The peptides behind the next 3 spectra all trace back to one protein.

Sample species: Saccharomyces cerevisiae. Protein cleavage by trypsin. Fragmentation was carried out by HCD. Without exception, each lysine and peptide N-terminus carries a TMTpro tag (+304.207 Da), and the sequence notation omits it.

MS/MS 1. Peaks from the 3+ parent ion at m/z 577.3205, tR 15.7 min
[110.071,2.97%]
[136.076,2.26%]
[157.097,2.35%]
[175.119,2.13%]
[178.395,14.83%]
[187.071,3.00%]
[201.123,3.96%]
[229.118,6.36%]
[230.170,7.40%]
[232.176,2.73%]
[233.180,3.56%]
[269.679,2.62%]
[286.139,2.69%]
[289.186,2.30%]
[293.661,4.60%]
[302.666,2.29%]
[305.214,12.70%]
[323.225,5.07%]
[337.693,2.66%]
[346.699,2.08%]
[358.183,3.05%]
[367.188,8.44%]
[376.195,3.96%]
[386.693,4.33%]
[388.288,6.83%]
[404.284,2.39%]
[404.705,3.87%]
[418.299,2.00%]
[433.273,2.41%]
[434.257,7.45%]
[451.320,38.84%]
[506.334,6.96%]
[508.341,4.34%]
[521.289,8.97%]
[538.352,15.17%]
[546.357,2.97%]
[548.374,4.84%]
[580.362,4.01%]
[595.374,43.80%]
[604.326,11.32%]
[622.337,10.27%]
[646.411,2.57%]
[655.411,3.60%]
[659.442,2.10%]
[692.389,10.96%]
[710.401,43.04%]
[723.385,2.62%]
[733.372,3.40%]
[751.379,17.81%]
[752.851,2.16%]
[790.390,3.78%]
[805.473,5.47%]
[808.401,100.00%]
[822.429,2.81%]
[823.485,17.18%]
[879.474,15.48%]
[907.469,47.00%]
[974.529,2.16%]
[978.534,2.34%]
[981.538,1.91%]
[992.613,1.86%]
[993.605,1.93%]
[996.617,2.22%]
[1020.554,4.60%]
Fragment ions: y1 +K (451.320) | y2 +S (538.352) | y2^2 (269.679) | y3 +G (595.374) | y4 +D (710.401) | y5 +L (823.485) | b1 +E (434.257) | b2 +S (521.289) | b3 +T (622.337) | b4 +E (751.379) | b5 +G (808.401) | b6 +V (907.469) | b7 +L (1020.554) | y3-18^2 (289.186) | y4-18 (692.389) | y4-18^2 (346.699) | y5-18 (805.473) | b3-18 (604.326) | b4-18 (733.372) | b5-18 (790.390) | a4 (723.385) | a6 (879.474) | internal GV (157.097) | internal EG (187.071) | internal LD-28 (201.123) | internal LD (229.118) | internal EGV (286.139) | whole tag (305.214)
Call: ESTEGVLDGSK
Confidence: 99%
Could also be: n/a

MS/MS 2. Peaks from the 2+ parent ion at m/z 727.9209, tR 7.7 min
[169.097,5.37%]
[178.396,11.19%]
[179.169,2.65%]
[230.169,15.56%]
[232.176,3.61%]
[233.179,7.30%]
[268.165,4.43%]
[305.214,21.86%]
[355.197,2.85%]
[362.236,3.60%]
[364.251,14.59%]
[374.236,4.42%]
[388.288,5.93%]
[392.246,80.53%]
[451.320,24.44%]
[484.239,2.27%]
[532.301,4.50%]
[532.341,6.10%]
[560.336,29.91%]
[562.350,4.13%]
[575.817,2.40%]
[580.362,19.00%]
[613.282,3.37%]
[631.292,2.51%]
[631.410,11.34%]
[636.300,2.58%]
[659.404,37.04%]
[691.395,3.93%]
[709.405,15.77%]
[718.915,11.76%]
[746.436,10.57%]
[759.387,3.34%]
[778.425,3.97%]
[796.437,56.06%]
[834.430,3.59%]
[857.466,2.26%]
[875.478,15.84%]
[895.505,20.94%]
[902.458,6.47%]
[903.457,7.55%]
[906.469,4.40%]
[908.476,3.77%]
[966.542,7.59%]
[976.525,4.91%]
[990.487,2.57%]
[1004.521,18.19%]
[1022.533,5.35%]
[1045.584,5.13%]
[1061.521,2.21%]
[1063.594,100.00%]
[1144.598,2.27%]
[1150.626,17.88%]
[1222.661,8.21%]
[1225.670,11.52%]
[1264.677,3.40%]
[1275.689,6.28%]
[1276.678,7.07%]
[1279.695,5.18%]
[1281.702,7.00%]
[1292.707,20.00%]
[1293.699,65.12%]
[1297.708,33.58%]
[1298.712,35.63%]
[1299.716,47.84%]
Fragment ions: y1 +K (451.320) | y2 +E (580.362) | y3 +E (709.405) | y4 +S (796.437) | y5 +V (895.505) | y6 +A (966.542) | y7 +P (1063.594) | y7^2 (532.301) | b1 +S (392.246) | b3 +PA (560.336) | b4 +V (659.404) | b5 +S (746.436) | b6 +E (875.478) | b7 +E (1004.521) | y2-18 (562.350) | y3-18 (691.395) | y4-18 (778.425) | y7-18 (1045.584) | b6-18 (857.466) | a1 (364.251) | a3 (532.341) | a4 (631.410) | a7 (976.525) | parent-18^2 (718.915) | internal PA (169.097) | internal PAV (268.165) | internal PAVS (355.197) | internal PAVSE (484.239) | internal PAVSEE (613.282) | whole tag (305.214)
Call: SPAVSEEK
Confidence: 99%
Could also be: n/a

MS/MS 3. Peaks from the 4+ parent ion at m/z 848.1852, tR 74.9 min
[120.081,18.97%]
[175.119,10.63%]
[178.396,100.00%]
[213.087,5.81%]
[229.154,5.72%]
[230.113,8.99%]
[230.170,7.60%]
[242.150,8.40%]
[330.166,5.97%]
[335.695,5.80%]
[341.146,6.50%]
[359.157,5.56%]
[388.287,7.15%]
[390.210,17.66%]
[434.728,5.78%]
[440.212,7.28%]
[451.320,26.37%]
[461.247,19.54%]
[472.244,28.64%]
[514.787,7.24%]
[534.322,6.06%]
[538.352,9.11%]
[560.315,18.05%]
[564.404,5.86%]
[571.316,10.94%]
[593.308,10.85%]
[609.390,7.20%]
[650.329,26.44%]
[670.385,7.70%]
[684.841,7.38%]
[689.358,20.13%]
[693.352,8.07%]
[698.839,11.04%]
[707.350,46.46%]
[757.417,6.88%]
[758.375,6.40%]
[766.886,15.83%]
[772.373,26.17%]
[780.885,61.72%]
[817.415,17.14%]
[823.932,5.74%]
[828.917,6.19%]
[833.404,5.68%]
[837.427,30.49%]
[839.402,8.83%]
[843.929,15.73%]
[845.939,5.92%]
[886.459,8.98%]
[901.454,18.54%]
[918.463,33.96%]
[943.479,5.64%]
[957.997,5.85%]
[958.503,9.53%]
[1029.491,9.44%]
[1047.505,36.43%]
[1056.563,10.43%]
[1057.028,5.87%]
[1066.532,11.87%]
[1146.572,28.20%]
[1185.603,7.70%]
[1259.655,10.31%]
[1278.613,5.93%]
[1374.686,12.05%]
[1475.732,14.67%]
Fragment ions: y1 +R (175.119) | y4 +GAS (390.210) | y5 +A (461.247) | y6 +V (560.315) | y7 +E (689.358) | y8 +Q (817.415) | y9 +T (918.463) | y10 +E (1047.505) | y11 +V (1146.572) | y12 +L (1259.655) | y13 +D (1374.686) | y14 +T (1475.732) | b2 +EH (571.316) | b3 +V (670.385) | b3^2 (335.695) | b4 +S (757.417) | b5 +E (886.459) | b6 +G (943.479) | b6^2 (472.244) | b7 +I (1056.563) | b8 +E (1185.603) | b8^2 (593.308) | b9^2 +N (650.329) | b10^2 +N (707.350) | b11^2 +F (780.885) | b12^2 +L (837.427) | b13^2 +Q (901.454) | b14^2 +I (957.997) | y10-18 (1029.491) | b5-18^2 (434.728) | b10-17^2 (698.839) | b11-17^2 (772.373) | b12-17^2 (828.917) | b16-18^2 (1057.028) | parent-17^4 (843.929) | internal TQ (230.113) | internal LQ (242.150) | internal ITD (330.166) | internal ETQ-18 (341.146) | internal ETQ (359.157) | imm. F (120.081) | b14^2 M+1 (958.503)
Call: EHVSEGIENNFLQITDLVETQEVAGASR
Confidence: 99%
Could also be: n/a

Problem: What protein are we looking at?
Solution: Cruciform DNA-recognizing protein 1 (CRP1, P38845).

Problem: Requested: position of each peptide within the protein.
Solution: EHVSEGIENNFLQITDLVETQEVAGASR (77-104), ESTEGVLDGSK (342-352), SPAVSEEK (390-397).

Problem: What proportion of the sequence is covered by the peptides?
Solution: Out of 465 residues, 47; that is 10%.